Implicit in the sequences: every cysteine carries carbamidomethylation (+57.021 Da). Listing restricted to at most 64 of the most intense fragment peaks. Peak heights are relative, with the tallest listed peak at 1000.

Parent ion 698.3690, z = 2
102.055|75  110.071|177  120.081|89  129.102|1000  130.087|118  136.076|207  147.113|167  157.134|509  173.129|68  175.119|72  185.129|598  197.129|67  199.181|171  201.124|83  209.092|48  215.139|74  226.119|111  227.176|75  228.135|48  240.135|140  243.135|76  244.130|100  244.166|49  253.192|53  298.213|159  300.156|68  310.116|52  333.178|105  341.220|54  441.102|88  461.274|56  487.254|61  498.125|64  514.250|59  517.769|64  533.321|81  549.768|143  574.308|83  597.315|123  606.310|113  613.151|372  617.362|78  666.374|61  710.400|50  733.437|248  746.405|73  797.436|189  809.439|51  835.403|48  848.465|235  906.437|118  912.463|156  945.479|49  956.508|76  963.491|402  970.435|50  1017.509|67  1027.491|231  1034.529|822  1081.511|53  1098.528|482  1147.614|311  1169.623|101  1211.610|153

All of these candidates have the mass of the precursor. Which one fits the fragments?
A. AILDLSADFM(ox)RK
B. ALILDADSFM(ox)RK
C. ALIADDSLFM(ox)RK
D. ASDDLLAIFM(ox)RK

Best fit: C

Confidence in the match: 99%
Fragment ions:
- imm. F, 120.08
- y1-H2O, 129.10
- y1-NH3, 130.09
- y1, 147.11
- a2, 157.13
- b2, 185.13
- b3, 298.21
- IAD internal, 300.16
- y8²⁺, 514.25
- y9-CH4SO²⁺, 517.77
- y4-CH4SO, 533.32
- y9²⁺, 549.77
- y10-CH4SO²⁺, 574.31
- y4, 597.32
- y10²⁺, 606.31
- precursor-CH4SO²⁺, 666.37
- y5, 710.40
- y6-CH4SO, 733.44
- y6, 797.44
- y7-CH4SO, 848.47
- y7, 912.46
- y8-CH4SO, 963.49
- y8, 1027.49
- y9-CH4SO, 1034.53
- y9-NH3, 1081.51
- y9, 1098.53
- y10-CH4SO, 1147.61
- y10, 1211.61